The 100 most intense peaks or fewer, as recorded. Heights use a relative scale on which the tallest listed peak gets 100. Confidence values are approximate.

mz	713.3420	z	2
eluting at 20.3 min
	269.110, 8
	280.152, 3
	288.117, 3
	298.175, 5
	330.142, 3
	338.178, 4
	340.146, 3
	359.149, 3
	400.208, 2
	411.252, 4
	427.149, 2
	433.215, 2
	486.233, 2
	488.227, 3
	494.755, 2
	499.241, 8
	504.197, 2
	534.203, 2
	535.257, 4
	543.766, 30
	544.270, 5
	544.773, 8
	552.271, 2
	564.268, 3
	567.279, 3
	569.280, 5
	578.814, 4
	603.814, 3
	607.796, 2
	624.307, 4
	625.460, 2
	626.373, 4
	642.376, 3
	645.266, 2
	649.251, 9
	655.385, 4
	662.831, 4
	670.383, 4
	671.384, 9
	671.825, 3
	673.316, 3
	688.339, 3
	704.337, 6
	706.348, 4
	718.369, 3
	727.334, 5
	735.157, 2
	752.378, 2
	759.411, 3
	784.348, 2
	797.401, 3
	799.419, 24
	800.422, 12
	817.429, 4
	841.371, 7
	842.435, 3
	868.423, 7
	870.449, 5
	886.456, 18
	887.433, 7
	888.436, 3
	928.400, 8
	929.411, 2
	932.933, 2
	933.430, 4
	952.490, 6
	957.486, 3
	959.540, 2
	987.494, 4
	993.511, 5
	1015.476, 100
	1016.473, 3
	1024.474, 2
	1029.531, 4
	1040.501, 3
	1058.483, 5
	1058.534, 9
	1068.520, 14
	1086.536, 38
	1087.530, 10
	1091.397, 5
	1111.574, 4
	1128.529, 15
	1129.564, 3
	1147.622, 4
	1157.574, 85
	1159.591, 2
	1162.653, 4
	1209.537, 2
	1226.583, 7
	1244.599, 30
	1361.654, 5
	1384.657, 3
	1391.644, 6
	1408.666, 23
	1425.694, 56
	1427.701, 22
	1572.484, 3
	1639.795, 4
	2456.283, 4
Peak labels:
- b9, 1015.48
- b11, 1157.57
- b10, 1086.54
- b12, 1244.60
- b10^2, 543.77
- b7, 799.42
- b8, 886.46
- b10-H2O, 1068.52
- b7 13C, 800.42
- b10 13C, 1087.53
- a10, 1058.53
- y2, 269.11
- b9-H2O^2, 499.24
- b12-H2O, 1226.58
- b8-H2O, 868.42
- precursor-H2O^2, 704.34
- b10^2 13C, 544.27
- b6, 670.38
- b10-NH3^2, 535.26
- a9, 987.49
- b9 13C, 1016.47
- a6, 642.38
- a11, 1129.56
- y3, 340.15
- internal SEA, 288.12
- internal SEAA, 359.15
- b7^2, 400.21
Peptide call: AELRTVESEAASY
Confidence: confident, 99%
Modifications: none | Molecular formula: C60H96N16O24 | Monoisotopic mass: 1424.6783 Da | Share of listed intensity explained: 54% | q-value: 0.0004 | Protein match: Proteasome activator complex subunit 3 (PSME3, P61289) | Position in protein: 163-175 | Precursor neutral mass: 1424.669 Da | Residues whose order the peaks leave open: A1-V6

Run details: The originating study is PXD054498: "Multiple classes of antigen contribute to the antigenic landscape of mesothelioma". Material from Homo sapiens was analysed. Sample conditions: material: pleural effusion cells; clinical group: epithelioid malignant pleural mesothelioma; extract: HLA class I peptides (W6/32 immunoprecipitation). Was there a digestion step? No, the peptides were measured without protease treatment. Spectrometer: Bruker Daltonics timsTOF series.